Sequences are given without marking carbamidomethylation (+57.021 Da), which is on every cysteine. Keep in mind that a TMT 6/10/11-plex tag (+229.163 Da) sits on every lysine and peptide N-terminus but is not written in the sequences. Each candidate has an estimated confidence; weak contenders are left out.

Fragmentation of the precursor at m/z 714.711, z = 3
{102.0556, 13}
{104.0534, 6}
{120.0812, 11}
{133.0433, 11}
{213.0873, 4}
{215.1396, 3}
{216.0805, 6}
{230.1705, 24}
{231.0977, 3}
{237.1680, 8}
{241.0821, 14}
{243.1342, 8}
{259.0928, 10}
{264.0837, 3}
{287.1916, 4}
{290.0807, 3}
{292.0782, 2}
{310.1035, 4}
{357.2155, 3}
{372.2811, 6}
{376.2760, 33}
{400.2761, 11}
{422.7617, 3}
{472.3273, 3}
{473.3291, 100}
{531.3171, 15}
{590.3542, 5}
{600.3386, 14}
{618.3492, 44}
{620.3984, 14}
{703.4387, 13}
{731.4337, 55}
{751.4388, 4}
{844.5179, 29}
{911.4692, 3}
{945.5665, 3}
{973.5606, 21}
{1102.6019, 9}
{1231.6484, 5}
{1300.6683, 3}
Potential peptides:
1. GIMSILEEECMFPK - secure
Modifications: only the fixed ones
Chemical formula: C89[13C]8H158N18[15N]2O27S3
Calculated mass: 2141.0977 Da
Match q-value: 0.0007
Measured neutral mass: 2141.111 Da
Termini: one end was not made by the enzyme
Order taken from the database: none
Explained peaks:
{102.0556, 13} [immonium E]
{104.0534, 6} [immonium M]
{120.0812, 11} [immonium F]
{133.0433, 11} [immonium C(cam)]
{213.0873, 4} [unknown]
{215.1396, 3} [int. LE-CO]
{216.0805, 6} [unknown]
{230.1705, 24} [cleaved tag]
{231.0977, 3} [int. EE-CO]
{237.1680, 8} [y2 2+]
{241.0821, 14} [int. EE-H2O]
{243.1342, 8} [int. LE]
{259.0928, 10} [int. EE]
{264.0837, 3} [int. CM-CO]
{287.1916, 4} [b1]
{290.0807, 3} [int. EC]
{292.0782, 2} [int. CM]
{310.1035, 4} [unknown]
{357.2155, 3} [unknown]
{372.2811, 6} [a2]
{376.2760, 33} [y1]
{400.2761, 11} [b2]
{422.7617, 3} [unknown]
{472.3273, 3} [unknown]
{473.3291, 100} [y2]
{531.3171, 15} [b3]
{590.3542, 5} [a4]
{600.3386, 14} [b4-H2O]
{618.3492, 44} [b4]
{620.3984, 14} [y3]
{703.4387, 13} [a5]
{731.4337, 55} [b5]
{751.4388, 4} [y4]
{844.5179, 29} [b6]
{911.4692, 3} [y5]
{945.5665, 3} [a7]
{973.5606, 21} [b7]
{1102.6019, 9} [b8]
{1231.6484, 5} [b9]
{1300.6683, 3} [unknown]

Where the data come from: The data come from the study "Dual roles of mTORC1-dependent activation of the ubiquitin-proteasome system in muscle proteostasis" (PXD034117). The specimen is from Mus musculus. Digestion: trypsin. Recorded on Q Exactive HF.